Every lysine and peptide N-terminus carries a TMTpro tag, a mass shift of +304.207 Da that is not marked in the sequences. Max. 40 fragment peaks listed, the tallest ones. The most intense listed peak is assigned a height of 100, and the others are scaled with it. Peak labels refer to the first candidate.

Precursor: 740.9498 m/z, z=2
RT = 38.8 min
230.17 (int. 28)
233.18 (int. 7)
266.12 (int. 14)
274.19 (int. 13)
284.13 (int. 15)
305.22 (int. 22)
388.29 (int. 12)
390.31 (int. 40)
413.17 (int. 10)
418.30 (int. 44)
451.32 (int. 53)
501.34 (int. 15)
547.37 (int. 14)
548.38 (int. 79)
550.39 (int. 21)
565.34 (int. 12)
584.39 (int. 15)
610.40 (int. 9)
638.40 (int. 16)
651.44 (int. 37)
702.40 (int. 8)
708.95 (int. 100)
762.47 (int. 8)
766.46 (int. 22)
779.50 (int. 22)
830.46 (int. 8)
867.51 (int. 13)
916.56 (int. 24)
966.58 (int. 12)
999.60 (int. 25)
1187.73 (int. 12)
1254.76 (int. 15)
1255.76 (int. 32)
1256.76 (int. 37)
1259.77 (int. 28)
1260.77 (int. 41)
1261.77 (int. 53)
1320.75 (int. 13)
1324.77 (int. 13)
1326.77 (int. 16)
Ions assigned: y1 +K 451.32 | y2 +V 550.39 | y3 +T 651.44 | y4 +Q 779.50 | y5 +H 916.56 | b1 +I 418.30 | b2 +M[Oxidation] 565.34 | b3 +H 702.40 | b4 +Q 830.46 | y4-NH3 762.47 | y6-CH4SO 999.60 | b2-CH4SO 501.34 | b3-CH4SO 638.40 | b4-CH4SO 766.46 | b5-CH4SO 867.51 | b6-CH4SO 966.58 | a1 390.31 | precursor-CH4SO²⁺ 708.95 | cleaved tag 305.22
Peptide call: IM[Oxidation]HQTVK (almost certain)
Mods: oxidation on M2
Formula: C53[13C]14H115N13[15N]4O17S
Theoretical neutral mass: 1479.8729 Da
Explained intensity: 51%
Bond coverage: 6 of 6
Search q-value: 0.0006
Protein: Hexokinase-1 (Hk1, P17710)
Taxon: Mus musculus
Measured neutral mass: 1479.885 Da
Order not shown by the fragments: none

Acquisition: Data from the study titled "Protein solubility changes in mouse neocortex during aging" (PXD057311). Origin (species): Mus musculus. Sample conditions: run type: fraction series; material: neocortex; fraction: basic pH fraction 20. Enzyme used for proteolysis: trypsin. Peptides were fragmented with HCD and the spectra were recorded on Orbitrap Exploris 480.